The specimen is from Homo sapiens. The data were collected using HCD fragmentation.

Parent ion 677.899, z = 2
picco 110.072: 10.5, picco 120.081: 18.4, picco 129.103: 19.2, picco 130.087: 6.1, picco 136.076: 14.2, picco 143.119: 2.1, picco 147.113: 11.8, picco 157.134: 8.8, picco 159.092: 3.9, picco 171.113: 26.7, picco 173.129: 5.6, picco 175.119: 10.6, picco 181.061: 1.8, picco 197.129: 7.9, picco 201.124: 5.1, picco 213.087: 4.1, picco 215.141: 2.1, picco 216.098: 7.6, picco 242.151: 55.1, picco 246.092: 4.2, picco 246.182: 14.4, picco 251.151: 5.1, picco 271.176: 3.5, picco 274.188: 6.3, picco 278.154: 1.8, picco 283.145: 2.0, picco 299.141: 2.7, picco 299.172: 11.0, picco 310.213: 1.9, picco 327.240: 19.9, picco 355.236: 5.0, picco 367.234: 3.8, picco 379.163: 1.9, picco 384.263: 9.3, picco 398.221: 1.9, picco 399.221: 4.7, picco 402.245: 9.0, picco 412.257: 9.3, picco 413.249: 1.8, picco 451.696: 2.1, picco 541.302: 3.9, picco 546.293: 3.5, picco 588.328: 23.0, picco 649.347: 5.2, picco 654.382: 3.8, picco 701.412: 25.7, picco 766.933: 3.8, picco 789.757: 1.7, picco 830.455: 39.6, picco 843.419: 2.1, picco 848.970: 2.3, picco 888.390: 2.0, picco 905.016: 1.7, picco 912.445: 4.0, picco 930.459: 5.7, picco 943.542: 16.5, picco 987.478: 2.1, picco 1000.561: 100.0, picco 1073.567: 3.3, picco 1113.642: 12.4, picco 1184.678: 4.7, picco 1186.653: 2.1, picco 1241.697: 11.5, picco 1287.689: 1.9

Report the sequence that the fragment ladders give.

The precursor appears at m/z 677.899 with charge 2+; its neutral mass is 1353.783 Da.

y-ion ladder, read starting at the C-terminus, from H2O plus a proton (19.018):
y1 175.119: +156.101 = R
y2 274.188: +99.069 = V
y3 402.245: +128.057 = Q
y4 588.328: +186.083 = W
y5 701.412: +113.084 = L/I
y6 830.455: +129.043 = E
y7 943.542: +113.087 = L/I
y8 1000.561: +57.019 = G
y9 1113.642: +113.081 = L/I
y10 1184.678: +71.036 = A
y11 1241.697: +57.019 = G
Gap between the last y ion and the whole peptide (MH+): 113.09 = L/I

b fragments, read from the N-terminus, starting with one proton (1.007):
b2 171.113: +170.106 = a gap that could be A + V, or G + L/I
b3 242.151: +71.038 = A
b4 355.236: +113.085 = L/I
b5 412.257: +57.021 = G
b7 654.382: +242.125 = a gap that could be E + L/I, or K + N

The spectrum matches IGAIGLELWQVR, whose calculated mass is 1353.777 Da. The ladders do not distinguish L from I.

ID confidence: 99%
Explained peaks:
143.119: a2
159.092: Imm-W
171.113: b2
175.119: y1
242.151: b3
274.188: y2
299.172: int GAIG
327.240: a4
355.236: b4
384.263: a5
402.245: y3
412.257: b5
588.328: y4
654.382: b7
701.412: y5
830.455: y6
943.542: y7
1000.561: y8
1113.642: y9
1184.678: y10
1241.697: y11